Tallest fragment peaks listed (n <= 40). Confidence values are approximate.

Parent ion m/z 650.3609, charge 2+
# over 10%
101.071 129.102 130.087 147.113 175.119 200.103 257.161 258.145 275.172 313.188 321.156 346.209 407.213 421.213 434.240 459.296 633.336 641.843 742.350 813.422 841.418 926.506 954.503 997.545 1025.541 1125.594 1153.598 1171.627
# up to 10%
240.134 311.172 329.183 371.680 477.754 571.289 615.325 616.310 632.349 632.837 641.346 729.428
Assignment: GVREEGNVIAQK - 0.99
Share of listed intensity explained: 82%
Bonds covered: 6 of 11
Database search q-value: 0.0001
Species: Methanococcus maripaludis
Stretches of unproven order: G1-E5, G6-N7
Fragment ions: Q immonium at 101.071; a2 at 129.102; y1-NH3 at 130.087; y1 at 147.113; internal AQ at 200.103; y2-H2O at 257.161; y2-NH3 at 258.145; y2 at 275.172; internal IAQ at 313.188; y3-NH3 at 329.183; y3 at 346.209; b7++ at 371.680; b8++ at 421.213; y4 at 459.296; b9++ at 477.754; b5 at 571.289; precursor-H2O++ at 641.346; precursor-NH3++ at 641.843; y7 at 729.428; b7 at 742.350; a8 at 813.422; b8 at 841.418; a9 at 926.506; b9 at 954.503; a10 at 997.545; b10 at 1025.541; y10-H2O at 1125.594; b11 at 1153.598

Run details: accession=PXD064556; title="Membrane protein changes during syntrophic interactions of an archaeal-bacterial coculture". Organisms in this study: Nitratidesulfovibrio vulgaris str. Hildenborough and Methanococcus maripaludis S2. Sample conditions: treatment: monoculture; material: whole cells; medium: CCMA medium, anaerobic, 37 °C; time: stationary phase. Enzymatic digestion was performed using trypsin. Note that the data were acquired on Orbitrap Exploris 480 with HCD fragmentation.